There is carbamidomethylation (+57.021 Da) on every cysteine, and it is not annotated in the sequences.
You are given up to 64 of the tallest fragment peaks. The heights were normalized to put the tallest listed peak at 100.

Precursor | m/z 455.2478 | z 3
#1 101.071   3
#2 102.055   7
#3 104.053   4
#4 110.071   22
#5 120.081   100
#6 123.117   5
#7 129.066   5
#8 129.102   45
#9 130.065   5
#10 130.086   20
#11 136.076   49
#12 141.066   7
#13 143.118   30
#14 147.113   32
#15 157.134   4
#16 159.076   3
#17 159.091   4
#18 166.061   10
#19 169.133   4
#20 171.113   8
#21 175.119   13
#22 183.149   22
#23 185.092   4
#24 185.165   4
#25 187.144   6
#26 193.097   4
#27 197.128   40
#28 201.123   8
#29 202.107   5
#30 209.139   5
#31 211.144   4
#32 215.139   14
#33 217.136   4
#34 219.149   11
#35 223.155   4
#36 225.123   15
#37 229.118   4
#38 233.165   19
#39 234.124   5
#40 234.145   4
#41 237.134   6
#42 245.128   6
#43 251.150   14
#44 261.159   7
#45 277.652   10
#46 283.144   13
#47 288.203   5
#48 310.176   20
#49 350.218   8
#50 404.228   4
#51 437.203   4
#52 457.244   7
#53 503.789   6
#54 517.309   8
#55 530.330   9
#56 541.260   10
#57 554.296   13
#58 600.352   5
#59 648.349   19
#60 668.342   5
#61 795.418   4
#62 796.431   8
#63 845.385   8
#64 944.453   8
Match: ELDPIKNPFYK [99%]
Modified residues: none | Molecular formula: C65H98N14O18 | Explained intensity: 46% | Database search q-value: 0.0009 | Precursor neutral mass: 1362.722 Da | Residues the ladder does not order: E1-D3, P4-I5
Explained peaks:
| m/z | ion |
|---|---|
| 102.06 | a1 |
| 120.08 | imm(F) |
| 129.10 | y1-H2O |
| 130.09 | y1-NH3 |
| 136.08 | imm(Y) |
| 147.11 | y1 |
| 215.14 | a2 |
| 225.12 | b2-H2O |
| 277.65 | y4(2+) |
| 310.18 | y2 |
| 437.20 | b4-H2O |
| 457.24 | y3 |
| 503.79 | y8(2+) |
| 554.30 | y4 |
| 668.34 | y5 |
| 796.43 | y6 |

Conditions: The proteins had been digested by trypsin. MS instrument: Q Exactive | fragmentation: HCD.